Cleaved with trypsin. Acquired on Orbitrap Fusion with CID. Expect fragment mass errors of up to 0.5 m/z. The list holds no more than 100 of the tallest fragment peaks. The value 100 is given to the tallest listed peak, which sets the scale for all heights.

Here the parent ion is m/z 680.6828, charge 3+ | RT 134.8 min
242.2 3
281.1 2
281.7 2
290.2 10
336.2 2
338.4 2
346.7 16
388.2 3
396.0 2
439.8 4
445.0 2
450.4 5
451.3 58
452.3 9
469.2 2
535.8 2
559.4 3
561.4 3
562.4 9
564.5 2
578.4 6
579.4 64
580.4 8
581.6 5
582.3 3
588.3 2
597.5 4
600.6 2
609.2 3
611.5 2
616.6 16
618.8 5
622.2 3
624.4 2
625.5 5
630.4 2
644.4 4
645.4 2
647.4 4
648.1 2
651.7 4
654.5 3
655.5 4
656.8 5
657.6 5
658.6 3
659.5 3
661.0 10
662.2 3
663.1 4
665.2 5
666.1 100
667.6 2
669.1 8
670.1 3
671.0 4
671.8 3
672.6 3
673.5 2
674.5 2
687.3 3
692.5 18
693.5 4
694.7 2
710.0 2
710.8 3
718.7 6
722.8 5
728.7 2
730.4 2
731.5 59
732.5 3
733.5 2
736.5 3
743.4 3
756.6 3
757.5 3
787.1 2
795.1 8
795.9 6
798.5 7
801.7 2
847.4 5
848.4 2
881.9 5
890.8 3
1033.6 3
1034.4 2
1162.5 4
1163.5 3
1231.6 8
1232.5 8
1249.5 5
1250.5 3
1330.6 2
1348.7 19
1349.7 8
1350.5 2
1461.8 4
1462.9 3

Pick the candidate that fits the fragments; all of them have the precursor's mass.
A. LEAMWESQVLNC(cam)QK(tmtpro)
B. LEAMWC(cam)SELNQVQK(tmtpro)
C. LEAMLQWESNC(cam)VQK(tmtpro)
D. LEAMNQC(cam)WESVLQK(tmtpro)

Candidate D.

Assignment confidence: 0.99
Assigned peaks: 290.2 y2(2+); 346.7 y3(2+); 451.3 y1; 452.3 y1 iso1; 559.4 b5; 562.4 y2-17; 579.4 y2; 580.4 y2 iso1; 597.5 y7(2+); 616.6 b10-18(2+); 666.1 b11-18(2+); 687.3 b6; 692.5 y3; 693.5 y3 iso1; 731.5 b12(2+); 798.5 y10(2+); 847.4 b7; 848.4 b7 iso1; 1033.6 b8; 1034.4 b8 iso1; 1162.5 b9; 1163.5 b9 iso1; 1231.6 b10-18; 1232.5 b10-17; 1249.5 b10; 1250.5 b10 iso1; 1348.7 b11; 1349.7 b11 iso1; 1461.8 b12; 1462.9 b12 iso1